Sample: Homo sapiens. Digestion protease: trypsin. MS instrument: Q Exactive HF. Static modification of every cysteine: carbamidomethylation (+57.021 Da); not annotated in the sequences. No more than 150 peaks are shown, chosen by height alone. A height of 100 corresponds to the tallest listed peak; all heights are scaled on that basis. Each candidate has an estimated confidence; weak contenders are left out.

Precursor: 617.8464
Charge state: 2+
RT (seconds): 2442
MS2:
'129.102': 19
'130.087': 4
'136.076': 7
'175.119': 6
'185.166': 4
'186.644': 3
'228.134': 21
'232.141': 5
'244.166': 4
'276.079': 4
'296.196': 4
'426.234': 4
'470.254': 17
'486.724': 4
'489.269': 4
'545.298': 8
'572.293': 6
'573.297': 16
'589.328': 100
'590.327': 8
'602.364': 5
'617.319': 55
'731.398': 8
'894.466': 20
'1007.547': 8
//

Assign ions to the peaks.
175.119  y1 +R
232.141  y2 +G
489.269  y4 +KE
602.364  y5 +L
731.398  y6 +E
894.466  y7 +Y
1007.547  y8 +L
228.134  b2 +LN
136.076  Imm-Y

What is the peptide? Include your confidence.
LNLYELKEGR
Confidence: 0.99

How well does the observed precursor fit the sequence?
Theoretical m/z = 617.8431, thus error = +5.3 ppm.

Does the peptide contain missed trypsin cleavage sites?
1, located after K7.